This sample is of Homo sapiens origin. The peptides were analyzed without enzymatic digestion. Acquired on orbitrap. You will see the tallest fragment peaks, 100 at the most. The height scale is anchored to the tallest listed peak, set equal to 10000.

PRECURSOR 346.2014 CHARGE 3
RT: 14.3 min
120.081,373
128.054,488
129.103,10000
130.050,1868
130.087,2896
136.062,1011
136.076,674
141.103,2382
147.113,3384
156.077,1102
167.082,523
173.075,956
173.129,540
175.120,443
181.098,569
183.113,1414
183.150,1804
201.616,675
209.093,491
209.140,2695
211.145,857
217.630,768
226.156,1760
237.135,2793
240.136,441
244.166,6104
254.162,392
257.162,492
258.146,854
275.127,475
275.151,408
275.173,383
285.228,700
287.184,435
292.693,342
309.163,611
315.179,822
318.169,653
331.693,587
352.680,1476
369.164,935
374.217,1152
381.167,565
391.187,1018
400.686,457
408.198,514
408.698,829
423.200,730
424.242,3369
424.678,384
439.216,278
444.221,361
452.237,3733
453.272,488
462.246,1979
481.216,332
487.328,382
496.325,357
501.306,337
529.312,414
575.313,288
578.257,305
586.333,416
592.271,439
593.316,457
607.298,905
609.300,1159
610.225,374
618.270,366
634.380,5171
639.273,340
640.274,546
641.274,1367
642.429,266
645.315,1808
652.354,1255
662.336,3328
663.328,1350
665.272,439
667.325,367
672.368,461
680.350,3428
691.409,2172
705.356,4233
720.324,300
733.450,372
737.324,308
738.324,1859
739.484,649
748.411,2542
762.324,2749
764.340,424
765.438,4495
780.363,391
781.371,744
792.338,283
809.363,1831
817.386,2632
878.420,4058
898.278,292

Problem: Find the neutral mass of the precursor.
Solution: First m/z − 1.00728, then × 3: 1035.582 Da.

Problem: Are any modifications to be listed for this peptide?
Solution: The answer is no.

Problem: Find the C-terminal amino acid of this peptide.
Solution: K, lysine.

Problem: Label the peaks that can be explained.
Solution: 129.103 (y1-H2O); 130.087 (y1-NH3); 147.113 (y1); 209.140 (a2); 226.156 (y2-H2O); 237.135 (b2); 240.136 (int(GSI-H2O)); 244.166 (y2); 258.146 (int(GSI)); 462.246 (b4-NH3); 501.306 (y5); 575.313 (b6-H2O); 593.316 (b6); 652.354 (a7); 662.336 (b7-H2O); 663.328 (b7-NH3); 672.368 (y7); 680.350 (b7)

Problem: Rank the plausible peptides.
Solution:
#1 HVKNGGSIPK [99%]

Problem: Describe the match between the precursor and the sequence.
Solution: Calculation gives m/z 346.2015, hence an error of -0.2 ppm.

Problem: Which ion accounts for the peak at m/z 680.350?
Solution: Ion: b7. m/z: 680.350. Corresponds to the first 7 residues (HVKNGGS), charge 1+.